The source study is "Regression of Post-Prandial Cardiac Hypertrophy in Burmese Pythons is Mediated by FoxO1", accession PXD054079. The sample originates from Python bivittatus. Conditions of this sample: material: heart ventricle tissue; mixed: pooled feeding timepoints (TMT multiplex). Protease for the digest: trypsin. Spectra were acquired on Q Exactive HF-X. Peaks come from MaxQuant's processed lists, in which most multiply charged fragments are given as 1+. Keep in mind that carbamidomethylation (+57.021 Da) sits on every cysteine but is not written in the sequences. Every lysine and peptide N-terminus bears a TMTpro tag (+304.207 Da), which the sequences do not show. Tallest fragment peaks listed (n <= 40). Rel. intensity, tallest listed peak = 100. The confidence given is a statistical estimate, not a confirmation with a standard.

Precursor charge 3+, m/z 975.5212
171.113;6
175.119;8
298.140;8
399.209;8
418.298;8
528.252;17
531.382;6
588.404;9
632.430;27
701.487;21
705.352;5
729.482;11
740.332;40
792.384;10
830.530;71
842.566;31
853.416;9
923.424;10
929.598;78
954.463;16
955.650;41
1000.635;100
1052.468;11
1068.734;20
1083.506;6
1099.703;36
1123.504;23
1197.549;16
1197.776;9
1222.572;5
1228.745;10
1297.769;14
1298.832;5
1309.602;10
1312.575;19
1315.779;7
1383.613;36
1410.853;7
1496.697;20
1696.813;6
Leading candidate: ILGIEVAVESLIADNETLPDEHSR (99%)
Modified residues: only the fixed ones; Molecular formula: C121[13C]7H211N31[15N]2O44; Calculated monoisotopic mass: 2923.5463 Da; Share of listed intensity explained: 72%; Bonds covered: 21 of 23; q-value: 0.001; Organism: Python bivittatus; Stretches of unproven order: P19-D20, H22-S23
Fragment annotation: 171.113 is int(LG); 175.119 is y1+; 399.209 is y3+; 418.298 is b1+; 528.252 is y4+; 531.382 is b2+; 588.404 is b3+; 701.487 is b4+; 740.332 is y6+; 830.530 is b5+; 853.416 is y7+; 929.598 is b6+; 954.463 is y8+; 1000.635 is b7+; 1083.506 is y9+; 1099.703 is b8+; 1197.549 is y10+; 1228.745 is b9+; 1297.769 is b10-H2O+; 1312.575 is y11+; 1315.779 is b10+; 1383.613 is y12+; 1410.853 is b11-H2O+; 1496.697 is y13+; 1696.813 is y15+